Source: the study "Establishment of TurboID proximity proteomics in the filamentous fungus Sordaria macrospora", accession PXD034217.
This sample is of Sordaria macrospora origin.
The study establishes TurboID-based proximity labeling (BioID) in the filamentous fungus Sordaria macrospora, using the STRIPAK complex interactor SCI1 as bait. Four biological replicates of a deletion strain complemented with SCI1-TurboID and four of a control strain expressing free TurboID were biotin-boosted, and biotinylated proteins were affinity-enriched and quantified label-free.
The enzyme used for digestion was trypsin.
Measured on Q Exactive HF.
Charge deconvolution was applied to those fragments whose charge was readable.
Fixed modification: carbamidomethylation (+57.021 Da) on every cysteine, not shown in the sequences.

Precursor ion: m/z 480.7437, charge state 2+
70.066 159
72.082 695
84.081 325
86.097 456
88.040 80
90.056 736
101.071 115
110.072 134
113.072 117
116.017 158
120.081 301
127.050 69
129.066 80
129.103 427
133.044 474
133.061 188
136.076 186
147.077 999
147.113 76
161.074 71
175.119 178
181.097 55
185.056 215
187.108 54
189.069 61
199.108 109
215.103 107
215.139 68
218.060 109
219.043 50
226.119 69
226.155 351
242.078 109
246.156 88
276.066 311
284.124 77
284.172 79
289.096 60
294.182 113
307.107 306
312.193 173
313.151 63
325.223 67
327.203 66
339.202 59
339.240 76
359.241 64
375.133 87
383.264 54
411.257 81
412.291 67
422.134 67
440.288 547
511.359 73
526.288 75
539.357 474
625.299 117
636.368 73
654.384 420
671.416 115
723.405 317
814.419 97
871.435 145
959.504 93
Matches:
#1 KPTIVDCGA (0.99)
PTMs: only the fixed ones; Molecular formula: C40H69N11O14S; Mass error: -1.8 ppm; Intensity explained: 67%; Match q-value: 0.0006; From protein: Peptidyl-prolyl cis-trans isomerase (SMACR_01404, A0A8S8ZUD7)
Assigned peaks: 70.066 Imm-P; 72.082 Imm-V; 84.081 Imm-K-NH3; 86.097 Imm-L/I; 88.040 Imm-D; 90.056 y1; 129.066 y2-H2O; 133.044 Imm-C(cam); 147.077 y2; 181.097 int. PT-H2O; 187.108 int. VD-CO; 199.108 int. PT; 215.103 int. VD; 215.139 int. TI; 218.060 int. CG; 226.155 b2; 276.066 int. DC; 289.096 y3-H2O; 294.182 int. PTI-H2O; 307.107 y3; 312.193 int. PTI; 327.203 b3; 375.133 int. VDC; 412.291 a4; 422.134 y4; 440.288 b4; 511.359 a5; 526.288 int. PTIVD; 539.357 b5; 636.368 b6-H2O; 654.384 b6; 814.419 b7; 871.435 b8